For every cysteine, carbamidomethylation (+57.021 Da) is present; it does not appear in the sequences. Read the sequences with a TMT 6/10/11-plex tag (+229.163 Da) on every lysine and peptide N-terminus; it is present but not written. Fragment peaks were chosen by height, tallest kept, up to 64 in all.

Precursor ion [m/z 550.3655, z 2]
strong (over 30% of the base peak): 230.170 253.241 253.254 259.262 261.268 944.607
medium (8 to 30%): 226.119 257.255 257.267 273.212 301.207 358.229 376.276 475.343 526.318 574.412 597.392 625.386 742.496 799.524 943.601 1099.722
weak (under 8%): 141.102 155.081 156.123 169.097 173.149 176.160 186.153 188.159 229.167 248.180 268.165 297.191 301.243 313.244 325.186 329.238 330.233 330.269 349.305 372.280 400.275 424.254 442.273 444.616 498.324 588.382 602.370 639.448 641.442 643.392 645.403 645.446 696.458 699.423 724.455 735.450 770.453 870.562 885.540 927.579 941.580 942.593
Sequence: AGPAVVK - high
Molecular formula: C45[13C]8H92N10[15N]2O12
Theoretical neutral mass: 1098.7167 Da
Intensity explained: 41%
From protein: Extended synaptotagmin-2 (MGAL_10B067209, A0A8B6FLN2)
Position in protein: 506-512
Organism: Mytilus galloprovincialis
Observed mass: 1098.716 Da
Residues the ladder does not order: none
Fragment matches: [(226.119, "internal-GPA"), (230.170, "cleaved tag"), (268.165, "internal-PAV"), (273.212, "a1"), (301.207, "b1"), (325.186, "internal-GPAV"), (330.233, "a2"), (358.229, "b2"), (376.276, "y1"), (475.343, "y2"), (498.324, "a4"), (526.318, "b4"), (574.412, "y3"), (597.392, "a5"), (625.386, "b5"), (645.446, "y4"), (696.458, "a6"), (724.455, "b6"), (742.496, "y5"), (799.524, "y6"), (1099.722, "parent")]

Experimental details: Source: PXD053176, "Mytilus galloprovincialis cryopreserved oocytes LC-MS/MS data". The sample derives from Mytilus galloprovincialis. Proteins were proteolysed with trypsin. For these measurements the instrument was LTQ Orbitrap Elite.